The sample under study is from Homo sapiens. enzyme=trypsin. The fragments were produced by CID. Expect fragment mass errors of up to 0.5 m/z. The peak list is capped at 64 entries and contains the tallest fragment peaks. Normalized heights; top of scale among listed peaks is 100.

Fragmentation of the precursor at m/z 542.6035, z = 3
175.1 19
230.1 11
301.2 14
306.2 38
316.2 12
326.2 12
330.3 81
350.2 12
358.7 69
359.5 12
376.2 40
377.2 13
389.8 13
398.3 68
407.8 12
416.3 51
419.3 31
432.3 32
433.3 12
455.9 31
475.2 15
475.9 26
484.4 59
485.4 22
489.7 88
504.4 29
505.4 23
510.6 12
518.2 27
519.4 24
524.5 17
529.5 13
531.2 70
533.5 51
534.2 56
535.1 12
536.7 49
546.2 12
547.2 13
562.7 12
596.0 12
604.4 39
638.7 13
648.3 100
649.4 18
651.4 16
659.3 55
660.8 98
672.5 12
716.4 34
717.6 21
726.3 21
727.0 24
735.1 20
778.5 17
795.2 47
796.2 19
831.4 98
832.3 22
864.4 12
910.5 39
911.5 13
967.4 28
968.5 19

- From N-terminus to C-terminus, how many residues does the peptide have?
  Length: 12 residues.

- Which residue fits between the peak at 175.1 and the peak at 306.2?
  The spacing comes out at 131.1. That corresponds to methionine (M), residue mass 131.0.

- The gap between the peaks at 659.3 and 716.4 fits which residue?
  Observed 57.1, residue mass 57.0, matched to glycine (G).

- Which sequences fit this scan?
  {"[+229.1629]-AMNLGDFNDIMR": "99%"}

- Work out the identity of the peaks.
  175.1 y1 | 301.2 b1 | 306.2 y2 | 398.3 y6++ | 416.3 b6++ | 419.3 y3 | 432.3 b2 | 433.3 b2 isotope | 455.9 y7++ | 484.4 y8++ | 489.7 b7++ | 534.2 y4 | 535.1 y4 isotope | 536.7 p-H2O+++ | 546.2 b3 | 604.4 b9++ | 648.3 y5 | 649.4 y5 isotope | 659.3 b4 | 660.8 b10++ | 716.4 b5 | 726.3 b11++ | 831.4 b6 | 832.3 b6 isotope | 910.5 y7 | 911.5 y7 isotope | 967.4 y8 | 968.5 y8 isotope

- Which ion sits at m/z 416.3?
  m/z 416.3 corresponds to b6++, i.e. the first 6 residues (AMNLGD), charge 2+.

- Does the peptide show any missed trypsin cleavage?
  None present.

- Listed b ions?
  b1, b2, b3, b4, b5, b6, b7, b9, b10 and b11.

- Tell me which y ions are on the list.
  y1, y2, y3, y4, y5, y6, y7 and y8.